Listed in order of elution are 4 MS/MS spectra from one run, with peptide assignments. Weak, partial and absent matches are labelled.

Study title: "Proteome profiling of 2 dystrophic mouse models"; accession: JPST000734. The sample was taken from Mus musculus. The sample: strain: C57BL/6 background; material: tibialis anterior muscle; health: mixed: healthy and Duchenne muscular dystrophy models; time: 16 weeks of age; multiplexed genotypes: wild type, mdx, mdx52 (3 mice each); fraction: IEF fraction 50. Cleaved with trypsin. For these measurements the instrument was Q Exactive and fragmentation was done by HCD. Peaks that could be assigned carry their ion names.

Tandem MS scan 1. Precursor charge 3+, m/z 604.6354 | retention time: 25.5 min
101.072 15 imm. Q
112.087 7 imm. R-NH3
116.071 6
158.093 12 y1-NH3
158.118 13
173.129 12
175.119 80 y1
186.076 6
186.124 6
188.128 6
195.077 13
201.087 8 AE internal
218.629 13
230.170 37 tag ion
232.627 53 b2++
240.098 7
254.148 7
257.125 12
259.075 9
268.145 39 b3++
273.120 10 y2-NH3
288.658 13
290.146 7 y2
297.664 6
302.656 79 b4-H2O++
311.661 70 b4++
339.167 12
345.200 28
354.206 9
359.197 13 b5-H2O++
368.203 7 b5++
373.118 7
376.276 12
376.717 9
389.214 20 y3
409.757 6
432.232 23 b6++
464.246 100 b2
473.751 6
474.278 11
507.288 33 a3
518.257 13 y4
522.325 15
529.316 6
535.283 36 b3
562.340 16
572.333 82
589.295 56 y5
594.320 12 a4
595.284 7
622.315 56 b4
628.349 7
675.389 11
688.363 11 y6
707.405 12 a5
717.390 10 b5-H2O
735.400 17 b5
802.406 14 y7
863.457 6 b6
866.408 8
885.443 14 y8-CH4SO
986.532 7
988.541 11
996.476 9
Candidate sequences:
1. [TMT6plex]-D[Dehydrated]HASIQM[Oxidation]NVAEVDR - 0.50

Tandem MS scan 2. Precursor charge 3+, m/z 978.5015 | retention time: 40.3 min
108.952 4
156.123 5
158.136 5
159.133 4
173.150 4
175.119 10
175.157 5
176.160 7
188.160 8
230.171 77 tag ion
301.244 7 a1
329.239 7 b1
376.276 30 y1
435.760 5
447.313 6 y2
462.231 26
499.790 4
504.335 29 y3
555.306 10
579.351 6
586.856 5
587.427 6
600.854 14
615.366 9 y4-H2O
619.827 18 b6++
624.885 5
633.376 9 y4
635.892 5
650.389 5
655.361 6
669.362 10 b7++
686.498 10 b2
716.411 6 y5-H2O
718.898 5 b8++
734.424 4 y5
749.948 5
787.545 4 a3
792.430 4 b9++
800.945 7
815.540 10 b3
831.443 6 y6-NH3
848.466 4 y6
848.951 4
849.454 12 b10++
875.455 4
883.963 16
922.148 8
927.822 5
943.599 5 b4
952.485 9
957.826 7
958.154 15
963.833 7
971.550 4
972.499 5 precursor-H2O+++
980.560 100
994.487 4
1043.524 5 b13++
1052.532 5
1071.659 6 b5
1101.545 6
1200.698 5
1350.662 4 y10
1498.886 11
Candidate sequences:
1. [TMT6plex]-VK[TMT6plex]EQQEVVFNC[Carbamidomethyl]EVNTEGAK[TMT6plex] plus a calcium ion in place of two protons (+37.947 Da), site not determined - 0.90
Source protein: Titin (Ttn, A2ASS6)

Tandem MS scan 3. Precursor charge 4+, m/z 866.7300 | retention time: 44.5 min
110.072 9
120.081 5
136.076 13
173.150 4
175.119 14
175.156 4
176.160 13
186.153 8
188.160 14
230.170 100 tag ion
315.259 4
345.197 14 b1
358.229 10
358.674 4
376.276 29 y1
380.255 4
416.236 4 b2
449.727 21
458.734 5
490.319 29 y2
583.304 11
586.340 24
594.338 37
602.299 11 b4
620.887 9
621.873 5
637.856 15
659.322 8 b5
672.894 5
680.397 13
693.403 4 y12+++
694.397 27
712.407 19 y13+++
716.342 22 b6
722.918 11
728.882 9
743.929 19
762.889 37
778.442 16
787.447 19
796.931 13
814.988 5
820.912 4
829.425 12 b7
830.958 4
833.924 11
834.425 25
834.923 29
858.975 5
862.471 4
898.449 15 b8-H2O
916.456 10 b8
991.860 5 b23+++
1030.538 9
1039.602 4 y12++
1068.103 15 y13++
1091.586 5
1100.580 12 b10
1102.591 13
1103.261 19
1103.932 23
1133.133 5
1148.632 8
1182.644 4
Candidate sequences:
1. [TMT6plex]-DAGEGGLSLAVEGPSK[TMT6plex]AEITC[Carbamidomethyl]K[TMT6plex]DNK[TMT6plex] as its M+1 isotope - 0.99
Calculated monoisotopic mass: 3461.8847 Da
Explained intensity: 35%
Cleavages seen: 12 of 24
Source protein: Filamin-C (Flnc, Q8VHX6)
Stretches of unproven order: G3-E4, L9-A10, V11-E12, P14-D23

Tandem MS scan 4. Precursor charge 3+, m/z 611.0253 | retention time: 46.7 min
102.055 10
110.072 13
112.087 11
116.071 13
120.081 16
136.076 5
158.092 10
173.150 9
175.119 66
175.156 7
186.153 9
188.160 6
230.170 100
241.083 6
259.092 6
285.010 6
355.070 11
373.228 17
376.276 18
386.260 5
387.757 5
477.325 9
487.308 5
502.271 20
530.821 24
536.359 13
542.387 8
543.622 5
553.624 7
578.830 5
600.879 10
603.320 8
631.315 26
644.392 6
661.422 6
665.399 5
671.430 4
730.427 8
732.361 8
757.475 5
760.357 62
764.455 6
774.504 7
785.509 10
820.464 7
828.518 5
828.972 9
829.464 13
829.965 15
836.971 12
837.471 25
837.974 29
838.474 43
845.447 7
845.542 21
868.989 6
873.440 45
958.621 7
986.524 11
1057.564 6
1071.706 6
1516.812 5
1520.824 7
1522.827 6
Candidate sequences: no confident match